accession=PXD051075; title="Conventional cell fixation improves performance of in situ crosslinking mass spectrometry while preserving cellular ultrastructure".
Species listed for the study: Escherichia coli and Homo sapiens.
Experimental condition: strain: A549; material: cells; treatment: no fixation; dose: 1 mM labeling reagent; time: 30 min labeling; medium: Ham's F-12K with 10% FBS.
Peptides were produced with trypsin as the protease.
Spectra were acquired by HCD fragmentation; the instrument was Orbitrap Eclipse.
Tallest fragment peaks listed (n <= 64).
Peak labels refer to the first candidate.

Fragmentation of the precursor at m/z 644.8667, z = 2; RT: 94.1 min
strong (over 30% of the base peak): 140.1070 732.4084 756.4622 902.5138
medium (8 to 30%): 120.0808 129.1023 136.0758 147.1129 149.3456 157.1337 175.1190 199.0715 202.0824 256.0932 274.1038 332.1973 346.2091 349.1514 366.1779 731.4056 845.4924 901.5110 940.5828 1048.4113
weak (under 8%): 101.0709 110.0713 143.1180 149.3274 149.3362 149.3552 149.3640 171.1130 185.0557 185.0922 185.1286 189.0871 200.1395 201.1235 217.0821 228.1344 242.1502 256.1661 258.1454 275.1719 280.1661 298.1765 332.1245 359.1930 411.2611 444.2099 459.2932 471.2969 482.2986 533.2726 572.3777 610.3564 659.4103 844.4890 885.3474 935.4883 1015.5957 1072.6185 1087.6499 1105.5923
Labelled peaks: 147.11 y1+ +K; 275.17 y2+ +Q; 346.21 y3+ +A; 459.29 y4+ +L; 572.38 y5+ +L; 659.41 y6+ +S; 756.46 y7+ +P; 940.58 y8+ +K(+56.03); 1087.65 y9+ +F; 202.08 b2+ +SN; 349.15 b3+ +F; 533.27 b4+ +K(+56.03); 129.10 y1-H2O+; 258.15 y2-NH3+; 185.06 b2-NH3+; 332.12 b3-NH3+; 280.17 internal-PSL-H2O; 298.18 internal-PSL; 411.26 internal-PSLL; 482.30 internal-K(+56.03)PSL; 610.36 internal-PSLLAQ; 101.07 imm(Q); 120.08 imm(F)
Rank 1: SNFK(+56.03)PSLLAQK (strong)
PTMs: propionylation on K4
Molecular formula: C59H97N15O17
Calculated monoisotopic mass: 1287.7187 Da
Cleavages seen: 9 of 10
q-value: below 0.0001
Protein match: AP-2 complex subunit mu (AP2M1, Q96CW1)
Protein's organism: Homo sapiens
Observed mass: 1287.719 Da
Order not fixed by the main ion series: S1-N2